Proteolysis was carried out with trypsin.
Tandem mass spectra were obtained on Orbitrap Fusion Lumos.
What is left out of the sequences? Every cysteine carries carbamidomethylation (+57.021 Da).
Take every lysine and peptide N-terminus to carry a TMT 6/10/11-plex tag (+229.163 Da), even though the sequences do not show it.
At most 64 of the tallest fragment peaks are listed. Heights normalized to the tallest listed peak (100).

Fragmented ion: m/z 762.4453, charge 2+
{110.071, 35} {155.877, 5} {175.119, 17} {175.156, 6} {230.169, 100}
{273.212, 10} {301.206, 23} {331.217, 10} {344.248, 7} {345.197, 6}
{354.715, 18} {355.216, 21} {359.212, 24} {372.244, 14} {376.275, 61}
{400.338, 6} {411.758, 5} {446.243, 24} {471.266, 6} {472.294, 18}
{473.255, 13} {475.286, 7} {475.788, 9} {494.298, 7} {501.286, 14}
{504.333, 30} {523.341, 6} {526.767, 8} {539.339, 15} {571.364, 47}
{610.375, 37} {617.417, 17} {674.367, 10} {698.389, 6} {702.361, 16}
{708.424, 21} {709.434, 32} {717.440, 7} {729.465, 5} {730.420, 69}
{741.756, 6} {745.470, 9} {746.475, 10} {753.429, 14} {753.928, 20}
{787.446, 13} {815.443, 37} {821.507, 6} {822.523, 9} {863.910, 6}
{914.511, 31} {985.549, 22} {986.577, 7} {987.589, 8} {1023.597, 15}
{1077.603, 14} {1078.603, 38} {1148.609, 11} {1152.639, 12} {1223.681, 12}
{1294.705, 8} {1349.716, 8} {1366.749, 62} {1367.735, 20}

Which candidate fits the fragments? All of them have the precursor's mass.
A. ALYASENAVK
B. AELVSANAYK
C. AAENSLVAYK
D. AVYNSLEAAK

Answer: C
Tally of matched b and y ions: 4 for A, 8 for B, 15 for C and 4 for D.

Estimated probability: 99%
Peak annotations:
m/z 230.169: whole tag
m/z 273.212: a1
m/z 301.206: b1
m/z 344.248: a2
m/z 372.244: b2
m/z 376.275: y1
m/z 501.286: b3
m/z 539.339: y2
m/z 610.375: y3
m/z 674.367: a5
m/z 702.361: b5
m/z 753.928: parent-NH3++
m/z 787.446: a6
m/z 815.443: b6
m/z 822.523: y5
m/z 914.511: b7
m/z 985.549: b8
m/z 1023.597: y7
m/z 1148.609: b9
m/z 1152.639: y8
m/z 1223.681: y9